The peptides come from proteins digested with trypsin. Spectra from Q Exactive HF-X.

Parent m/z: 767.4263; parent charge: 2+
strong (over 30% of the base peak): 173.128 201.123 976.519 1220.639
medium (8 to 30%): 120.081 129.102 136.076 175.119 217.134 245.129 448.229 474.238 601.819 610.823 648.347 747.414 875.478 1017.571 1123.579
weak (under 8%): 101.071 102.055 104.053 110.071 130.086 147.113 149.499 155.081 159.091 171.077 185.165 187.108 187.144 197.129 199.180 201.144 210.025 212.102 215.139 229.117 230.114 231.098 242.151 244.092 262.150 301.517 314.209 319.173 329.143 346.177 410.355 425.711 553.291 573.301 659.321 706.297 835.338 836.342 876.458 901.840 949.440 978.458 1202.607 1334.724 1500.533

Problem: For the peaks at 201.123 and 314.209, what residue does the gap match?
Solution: A difference of 113.086 is observed; it matches leucine or isoleucine (L/I), residue mass 113.084.

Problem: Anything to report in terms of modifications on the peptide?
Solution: No, nothing to report.

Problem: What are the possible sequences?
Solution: TVIPFTQVTVWSR - 99%

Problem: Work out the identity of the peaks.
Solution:
- imm(Q), 101.07
- imm(F), 120.08
- imm(W), 159.09
- a(2), 173.13
- y(1), 175.12
- b(2), 201.12
- TQ-H2O internal, 212.10
- PF-CO internal, 217.13
- TQ internal, 230.11
- PF internal, 245.13
- y(2), 262.15
- b(3), 314.21
- PFT internal, 346.18
- y(3), 448.23
- y(9)-H2O++, 553.29
- PFTQV internal, 573.30
- y(10)-H2O++, 601.82
- y(10)++, 610.82
- y(5), 648.35
- y(6), 747.41
- y(7), 875.48
- y(8), 976.52
- y(9), 1123.58
- y(10), 1220.64

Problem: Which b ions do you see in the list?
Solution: b2 and b3.